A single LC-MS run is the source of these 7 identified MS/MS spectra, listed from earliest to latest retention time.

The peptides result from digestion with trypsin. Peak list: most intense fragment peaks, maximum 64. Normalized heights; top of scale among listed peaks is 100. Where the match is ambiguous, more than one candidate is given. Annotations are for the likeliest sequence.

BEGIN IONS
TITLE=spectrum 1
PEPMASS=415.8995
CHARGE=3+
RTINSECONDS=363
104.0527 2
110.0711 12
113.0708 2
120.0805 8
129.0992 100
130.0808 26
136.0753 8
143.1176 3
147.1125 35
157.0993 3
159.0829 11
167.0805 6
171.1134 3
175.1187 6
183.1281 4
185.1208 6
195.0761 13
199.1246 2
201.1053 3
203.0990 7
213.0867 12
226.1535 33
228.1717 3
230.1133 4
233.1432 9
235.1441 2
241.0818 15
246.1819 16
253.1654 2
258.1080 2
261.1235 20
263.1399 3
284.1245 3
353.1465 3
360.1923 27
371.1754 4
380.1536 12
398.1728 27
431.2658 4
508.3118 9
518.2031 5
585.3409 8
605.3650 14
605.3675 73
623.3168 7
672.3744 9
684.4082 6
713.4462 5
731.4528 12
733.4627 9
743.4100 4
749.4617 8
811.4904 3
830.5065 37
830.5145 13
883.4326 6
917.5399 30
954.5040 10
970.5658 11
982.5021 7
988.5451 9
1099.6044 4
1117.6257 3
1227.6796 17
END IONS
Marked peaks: 136.0753 = Y immonium; 147.1125 = y1; 228.1717 = y2-H2O; 230.1133 = a2; 241.0818 = b2-NH3; 246.1819 = y2; 258.1080 = b2; 360.1923 = PYV internal; 508.3118 = y4; 585.3409 = PKPYV internal; 605.3650 = y5; 623.3168 = b6-H2O; 684.4082 = PKPYVV internal; 733.4627 = y6; 830.5145 = y7; 883.4326 = b8-H2O; 917.5399 = y8; 970.5658 = y9-H2O; 982.5021 = b9-H2O; 1099.6044 = y10-H2O; 1117.6257 = y10
Ranked matches:
1) QEASPKPYVVK, 99%
Molecular formula: C57H92N14O17; Monoisotopic mass: 1244.6765 Da; Residues the ladder does not order: Y8-V9

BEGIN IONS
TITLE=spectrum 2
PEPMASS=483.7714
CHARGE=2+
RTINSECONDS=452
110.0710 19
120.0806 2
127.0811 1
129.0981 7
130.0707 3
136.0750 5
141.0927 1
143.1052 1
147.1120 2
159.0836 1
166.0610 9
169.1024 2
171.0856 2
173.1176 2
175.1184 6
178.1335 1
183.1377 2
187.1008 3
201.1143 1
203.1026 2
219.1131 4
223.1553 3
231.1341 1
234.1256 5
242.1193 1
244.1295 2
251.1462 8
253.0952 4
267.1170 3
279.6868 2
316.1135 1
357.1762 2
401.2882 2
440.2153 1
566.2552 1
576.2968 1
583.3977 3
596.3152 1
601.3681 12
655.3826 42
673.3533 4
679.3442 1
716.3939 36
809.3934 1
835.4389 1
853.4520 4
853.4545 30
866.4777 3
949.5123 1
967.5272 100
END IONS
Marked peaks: 110.0710 = H immonium; 175.1184 = y1; 219.1131 = b4++; 223.1553 = a2; 251.1462 = b2; 316.1135 = DAE internal; 401.2882 = y3; 566.2552 = b5; 601.3681 = y5; 679.3442 = b6; 716.3939 = y6; 835.4389 = y7-H2O; 853.4520 = y7
Ranked matches:
1) IHDAELLR, 99%
Molecular formula: C42H71N13O13; Monoisotopic mass: 965.5294 Da; Residues the ladder does not order: none

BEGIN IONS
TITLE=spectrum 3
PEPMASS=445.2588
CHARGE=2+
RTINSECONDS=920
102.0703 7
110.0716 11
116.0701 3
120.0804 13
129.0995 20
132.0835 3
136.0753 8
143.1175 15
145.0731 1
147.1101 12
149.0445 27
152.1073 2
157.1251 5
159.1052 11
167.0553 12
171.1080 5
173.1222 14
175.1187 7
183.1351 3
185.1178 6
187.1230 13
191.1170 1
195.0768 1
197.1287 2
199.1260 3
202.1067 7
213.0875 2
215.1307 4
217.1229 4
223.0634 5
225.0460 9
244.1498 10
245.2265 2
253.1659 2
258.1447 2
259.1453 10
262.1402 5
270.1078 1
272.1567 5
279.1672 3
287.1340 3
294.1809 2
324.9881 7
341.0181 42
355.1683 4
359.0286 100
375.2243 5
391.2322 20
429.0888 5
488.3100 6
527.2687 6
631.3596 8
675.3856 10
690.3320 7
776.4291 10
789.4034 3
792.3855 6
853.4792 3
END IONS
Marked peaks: 120.0804 = F immonium; 147.1101 = y1; 197.1287 = b2-H2O; 272.1567 = b3; 294.1809 = y2; 391.2322 = y3; 675.3856 = y6; 776.4291 = y7
Ranked matches:
1) LTGQVPFK, 90%
Molecular formula: C42H68N10O11; Monoisotopic mass: 888.5069 Da; Residues the ladder does not order: Q4-V5

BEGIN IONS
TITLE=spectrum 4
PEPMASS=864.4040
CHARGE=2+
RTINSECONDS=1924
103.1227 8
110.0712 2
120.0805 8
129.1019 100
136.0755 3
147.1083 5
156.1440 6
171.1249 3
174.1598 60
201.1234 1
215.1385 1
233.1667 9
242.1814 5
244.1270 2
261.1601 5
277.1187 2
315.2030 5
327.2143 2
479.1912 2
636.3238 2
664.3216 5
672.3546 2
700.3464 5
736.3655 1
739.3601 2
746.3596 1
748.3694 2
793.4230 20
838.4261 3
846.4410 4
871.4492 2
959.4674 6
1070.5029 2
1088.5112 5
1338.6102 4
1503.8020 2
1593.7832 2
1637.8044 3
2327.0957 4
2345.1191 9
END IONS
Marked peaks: 120.0805 = F immonium; 129.1019 = y1-H2O; 136.0755 = Y immonium; 201.1234 = y2-NH3; 233.1667 = a2; 261.1601 = b2; 315.2030 = y3; 672.3546 = y6; 959.4674 = y9; 1070.5029 = y10-H2O; 1088.5112 = y10; 1338.6102 = y12
Ranked matches:
1) FLESYEGTEDLEPAK, 90%
Molecular formula: C77H114N16O29; Monoisotopic mass: 1726.7938 Da; Residues the ladder does not order: F1-L2, S4-Y5, G7-E9, D10-E12, P13-K15

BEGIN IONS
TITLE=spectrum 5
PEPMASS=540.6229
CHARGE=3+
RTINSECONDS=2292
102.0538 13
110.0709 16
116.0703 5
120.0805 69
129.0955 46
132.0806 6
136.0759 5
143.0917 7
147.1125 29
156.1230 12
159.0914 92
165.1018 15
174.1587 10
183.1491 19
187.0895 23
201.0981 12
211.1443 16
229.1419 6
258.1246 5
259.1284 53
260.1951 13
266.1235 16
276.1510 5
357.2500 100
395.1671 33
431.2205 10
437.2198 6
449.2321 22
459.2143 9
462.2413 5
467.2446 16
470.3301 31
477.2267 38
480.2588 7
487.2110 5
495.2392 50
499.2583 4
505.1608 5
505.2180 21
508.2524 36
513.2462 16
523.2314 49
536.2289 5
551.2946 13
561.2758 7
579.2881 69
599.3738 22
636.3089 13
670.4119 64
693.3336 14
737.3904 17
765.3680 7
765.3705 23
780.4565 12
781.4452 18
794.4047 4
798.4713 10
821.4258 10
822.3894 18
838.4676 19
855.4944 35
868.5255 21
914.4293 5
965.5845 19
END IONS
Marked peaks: 102.0538 = E immonium; 110.0709 = H immonium; 147.1125 = y1; 159.0914 = W immonium; 183.1491 = LP-CO internal; 211.1443 = LP internal; 258.1246 = AW internal; 260.1951 = y2; 266.1235 = b3; 357.2500 = y3; 395.1671 = b4; 470.3301 = y4; 480.2588 = a5; 508.2524 = b5; 551.2946 = a6; 561.2758 = b6-H2O; 579.2881 = b6; 599.3738 = y5; 670.4119 = y6; 765.3680 = b7; 780.4565 = y7-H2O; 781.4452 = y7-NH3; 798.4713 = y7; 822.3894 = b8; 838.4676 = y8-NH3; 855.4944 = y8
Ranked matches:
1) AGHEIAWGQAELPLK, 99%
Molecular formula: C74H114N20O21; Monoisotopic mass: 1618.8467 Da; Residues the ladder does not order: A1-H3

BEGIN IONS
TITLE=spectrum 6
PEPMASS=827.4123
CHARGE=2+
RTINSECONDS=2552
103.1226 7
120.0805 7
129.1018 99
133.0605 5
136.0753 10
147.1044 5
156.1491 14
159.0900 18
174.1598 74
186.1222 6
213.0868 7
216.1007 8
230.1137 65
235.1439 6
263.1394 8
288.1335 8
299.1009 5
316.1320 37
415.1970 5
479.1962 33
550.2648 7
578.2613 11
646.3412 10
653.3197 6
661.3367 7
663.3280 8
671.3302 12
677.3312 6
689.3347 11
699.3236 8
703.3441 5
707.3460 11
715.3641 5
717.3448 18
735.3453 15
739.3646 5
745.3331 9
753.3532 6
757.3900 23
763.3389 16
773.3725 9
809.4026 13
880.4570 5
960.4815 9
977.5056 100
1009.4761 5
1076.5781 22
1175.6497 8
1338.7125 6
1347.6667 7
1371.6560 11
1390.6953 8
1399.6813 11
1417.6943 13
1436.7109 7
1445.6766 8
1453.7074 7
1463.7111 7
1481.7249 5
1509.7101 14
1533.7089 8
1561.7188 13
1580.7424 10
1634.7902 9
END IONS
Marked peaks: 129.1018 = y1-H2O; 136.0753 = Y immonium; 159.0900 = W immonium; 288.1335 = a2; 316.1320 = b2; 479.1962 = b3; 550.2648 = a4; 578.2613 = b4; 661.3367 = y12-NH3++; 677.3312 = b5; 880.4570 = y8; 960.4815 = y9-NH3; 977.5056 = y9; 1076.5781 = y10; 1175.6497 = y11; 1338.7125 = y12
Ranked matches:
1) WEYVVPYANSGLQK, 90%
Molecular formula: C78H112N18O22; Monoisotopic mass: 1652.8199 Da; Residues the ladder does not order: W1-E2, Y7-K14

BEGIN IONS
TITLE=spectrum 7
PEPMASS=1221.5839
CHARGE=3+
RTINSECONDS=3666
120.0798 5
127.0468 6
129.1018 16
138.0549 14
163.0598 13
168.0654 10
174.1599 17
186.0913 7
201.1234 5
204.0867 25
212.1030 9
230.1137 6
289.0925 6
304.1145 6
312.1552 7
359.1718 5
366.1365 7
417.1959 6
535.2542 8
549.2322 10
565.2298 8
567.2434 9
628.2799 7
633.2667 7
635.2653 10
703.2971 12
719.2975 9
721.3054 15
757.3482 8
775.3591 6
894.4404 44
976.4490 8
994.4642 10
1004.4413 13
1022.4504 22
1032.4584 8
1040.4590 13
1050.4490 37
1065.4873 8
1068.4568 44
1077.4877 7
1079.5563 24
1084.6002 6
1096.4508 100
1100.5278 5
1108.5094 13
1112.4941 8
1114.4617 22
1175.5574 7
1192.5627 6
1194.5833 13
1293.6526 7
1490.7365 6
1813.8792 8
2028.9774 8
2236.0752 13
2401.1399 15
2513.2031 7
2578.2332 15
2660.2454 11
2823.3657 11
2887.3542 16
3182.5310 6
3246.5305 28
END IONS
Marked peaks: 120.0798 = F immonium; 129.1018 = y1-H2O; 201.1234 = b2; 304.1145 = SES internal; 312.1552 = b3-H2O; 359.1718 = PNF internal; 417.1959 = b4; 535.2542 = y4; 757.3482 = b7-H2O; 775.3591 = b7; 894.4404 = y7; 1079.5563 = y9; 1194.5833 = y10; 1293.6526 = y11; 1490.7365 = y13-H2O; 1813.8792 = y16; 2028.9774 = y18; 3182.5310 = y29-CH4SO; 3246.5305 = y29
Ranked matches:
1) ISESPNFGGIM[+15.9949]LWDASQGFTNTVDGKPYVEQMK, 90%
Molecular formula: C162H244N40O53S2; Monoisotopic mass: 3661.7069 Da; Residues the ladder does not order: I1-S2, E3-S4, P5-F7, G8-A15, S16-Q17, G18-T22, G25-K26, P27-V29, E30-K33